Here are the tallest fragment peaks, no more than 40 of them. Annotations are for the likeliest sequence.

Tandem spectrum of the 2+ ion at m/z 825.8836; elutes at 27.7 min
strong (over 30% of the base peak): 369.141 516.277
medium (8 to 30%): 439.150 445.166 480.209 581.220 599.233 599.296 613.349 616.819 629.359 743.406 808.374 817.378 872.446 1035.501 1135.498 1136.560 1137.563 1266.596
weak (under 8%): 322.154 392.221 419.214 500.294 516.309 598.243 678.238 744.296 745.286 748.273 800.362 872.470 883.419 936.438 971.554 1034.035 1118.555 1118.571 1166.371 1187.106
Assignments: 516.28 (y5), 629.36 (y6), 743.41 (y7), 872.45 (y8), 1035.50 (y9), 1136.56 (y10), 1135.50 (b9), 1118.56 (y10-H2O), 369.14 (b3-NH3), 598.24 (b5-H2O), 599.23 (b5-NH3), 817.38 (prec-NH3^2)
Candidates, best first:
1. [+57.0215]-QAEETYENIPGQSK (30%)
2. QAE[+57.0215]ETYENIPGQSK (5%)
The site of the modification is ambiguous.

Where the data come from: This one is from Homo sapiens. Sample conditions: strain: FreeStyle 293-F; material: cells; treatment: vehicle (DMSO); time: 10 min. Proteins were subjected to digestion with trypsin.